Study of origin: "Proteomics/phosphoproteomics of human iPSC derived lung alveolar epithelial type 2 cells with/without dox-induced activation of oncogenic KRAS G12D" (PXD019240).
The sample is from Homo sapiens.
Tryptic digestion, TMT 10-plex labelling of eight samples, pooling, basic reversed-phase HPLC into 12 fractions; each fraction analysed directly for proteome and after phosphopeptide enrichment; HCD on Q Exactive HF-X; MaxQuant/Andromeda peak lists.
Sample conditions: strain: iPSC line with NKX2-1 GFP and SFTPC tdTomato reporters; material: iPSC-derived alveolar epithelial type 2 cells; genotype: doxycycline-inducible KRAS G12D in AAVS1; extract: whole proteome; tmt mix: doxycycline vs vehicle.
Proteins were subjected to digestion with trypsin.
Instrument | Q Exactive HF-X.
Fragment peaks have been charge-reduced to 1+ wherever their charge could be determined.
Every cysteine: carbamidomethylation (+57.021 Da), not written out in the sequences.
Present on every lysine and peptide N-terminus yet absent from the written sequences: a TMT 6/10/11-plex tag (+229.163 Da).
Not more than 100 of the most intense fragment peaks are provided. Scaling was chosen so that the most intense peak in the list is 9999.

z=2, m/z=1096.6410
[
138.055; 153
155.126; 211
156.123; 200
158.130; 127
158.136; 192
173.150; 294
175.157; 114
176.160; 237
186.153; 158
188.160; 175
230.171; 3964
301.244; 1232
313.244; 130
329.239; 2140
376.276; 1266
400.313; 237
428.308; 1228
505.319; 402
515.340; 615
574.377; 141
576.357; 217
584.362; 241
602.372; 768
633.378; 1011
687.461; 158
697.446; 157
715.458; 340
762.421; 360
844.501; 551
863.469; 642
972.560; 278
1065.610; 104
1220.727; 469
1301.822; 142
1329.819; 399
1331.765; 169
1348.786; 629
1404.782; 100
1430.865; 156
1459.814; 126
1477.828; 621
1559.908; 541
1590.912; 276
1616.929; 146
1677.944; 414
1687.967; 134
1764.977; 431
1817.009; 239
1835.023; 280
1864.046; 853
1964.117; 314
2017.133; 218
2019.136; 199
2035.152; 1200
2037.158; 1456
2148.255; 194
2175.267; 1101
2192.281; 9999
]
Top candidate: VVSSIEQKTEGAEK (prob. 99%)
Modifications: only the fixed ones | Molecular formula: C87[13C]12H169N20[15N]3O31 | Calculated monoisotopic mass: 2191.2668 Da | Mass error: +0.3 ppm | Matched intensity: 82% | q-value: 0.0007 | Source protein: 14-3-3 protein zeta/delta (YWHAZ, P63104) | Precursor neutral mass: 2191.267 Da | Order taken from the database: none
Ions assigned: [(230.171, "intact tag"), (301.244, "a1"), (329.239, "b1"), (376.276, "y1"), (400.313, "a2"), (428.308, "b2"), (505.319, "y2"), (515.340, "b3"), (574.377, "a4"), (576.357, "y3"), (584.362, "b4-H2O"), (602.372, "b4"), (633.378, "y4"), (687.461, "a5"), (697.446, "b5-H2O"), (715.458, "b5"), (762.421, "y5"), (844.501, "b6"), (863.469, "y6"), (972.560, "b7"), (1220.727, "y7"), (1301.822, "a8"), (1329.819, "b8"), (1331.765, "y8-NH3"), (1348.786, "y8"), (1430.865, "b9"), (1459.814, "y9-H2O"), (1477.828, "y9"), (1559.908, "b10"), (1590.912, "y10"), (1616.929, "b11"), (1677.944, "y11"), (1687.967, "b12"), (1764.977, "y12"), (1817.009, "b13"), (1864.046, "y13"), (2192.281, "precursor")]